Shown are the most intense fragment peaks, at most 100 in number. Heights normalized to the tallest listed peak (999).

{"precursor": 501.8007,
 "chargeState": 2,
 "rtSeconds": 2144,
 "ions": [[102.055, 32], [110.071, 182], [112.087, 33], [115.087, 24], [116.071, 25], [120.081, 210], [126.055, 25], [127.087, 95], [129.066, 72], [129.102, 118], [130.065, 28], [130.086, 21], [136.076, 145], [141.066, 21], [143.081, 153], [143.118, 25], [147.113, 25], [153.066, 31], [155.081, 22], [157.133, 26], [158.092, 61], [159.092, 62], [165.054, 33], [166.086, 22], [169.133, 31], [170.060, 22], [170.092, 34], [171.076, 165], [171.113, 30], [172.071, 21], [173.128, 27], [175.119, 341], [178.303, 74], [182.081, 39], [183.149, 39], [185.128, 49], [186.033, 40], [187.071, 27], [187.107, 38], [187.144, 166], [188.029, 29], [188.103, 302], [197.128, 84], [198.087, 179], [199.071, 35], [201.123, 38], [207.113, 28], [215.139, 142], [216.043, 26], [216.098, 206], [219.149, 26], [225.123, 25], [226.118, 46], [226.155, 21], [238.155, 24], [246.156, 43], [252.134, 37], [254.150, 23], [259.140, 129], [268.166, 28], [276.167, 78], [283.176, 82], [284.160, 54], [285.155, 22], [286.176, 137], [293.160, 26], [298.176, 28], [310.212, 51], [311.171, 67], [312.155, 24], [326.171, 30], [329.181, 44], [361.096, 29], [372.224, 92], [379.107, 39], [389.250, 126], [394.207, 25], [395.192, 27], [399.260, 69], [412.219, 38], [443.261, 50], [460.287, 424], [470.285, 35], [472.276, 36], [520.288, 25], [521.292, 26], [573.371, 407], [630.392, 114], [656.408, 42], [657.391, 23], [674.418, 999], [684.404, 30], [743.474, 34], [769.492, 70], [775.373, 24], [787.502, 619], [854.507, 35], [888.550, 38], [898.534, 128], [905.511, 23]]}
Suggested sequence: NTLTLALTR
Conf.: confident
PTMs: none
Calculated monoisotopic mass: 1001.5869 Da
Precursor error: -0.1 ppm
Intensity explained: 61%
Backbone bonds with an ion: 8 of 8
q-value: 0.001
Neutral mass: 1001.587 Da
Order taken from the database: none
Marked peaks:
mz,ion
175.119,y1
276.167,y2
389.250,y3
460.287,y4
573.371,y5
674.418,y6
787.502,y7
888.550,y8
216.098,b2
329.181,b3
158.092,y1-NH3
259.140,y2-NH3
372.224,y3-NH3
443.261,y4-NH3
656.408,y6-H2O
657.391,y6-NH3
769.492,y7-H2O
198.087,b2-H2O
199.071,b2-NH3
311.171,b3-H2O
312.155,b3-NH3
412.219,b4-H2O
188.103,a2
157.133,internal-LA-CO
185.128,internal-LA
187.144,internal-TL-CO
197.128,internal-TL-H2O
215.139,internal-TL
268.166,internal-TLA-H2O
286.176,internal-TLA
399.260,internal-LTLA
112.087,imm. R-NH3

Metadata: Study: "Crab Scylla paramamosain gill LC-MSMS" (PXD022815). Taxonomy: Scylla paramamosain. Gill proteins extracted with 8 M urea and sonication, cleaned up, separated by SDS-PAGE in five fractions, in-gel trypsin digestion, fractions pooled; C18 nanoLC with 194 min gradient on Orbitrap Fusion Lumos, DDA HCD; MaxQuant LFQ. Protein digestion was performed with trypsin. Instrument and fragmentation method: Orbitrap Fusion Lumos, HCD.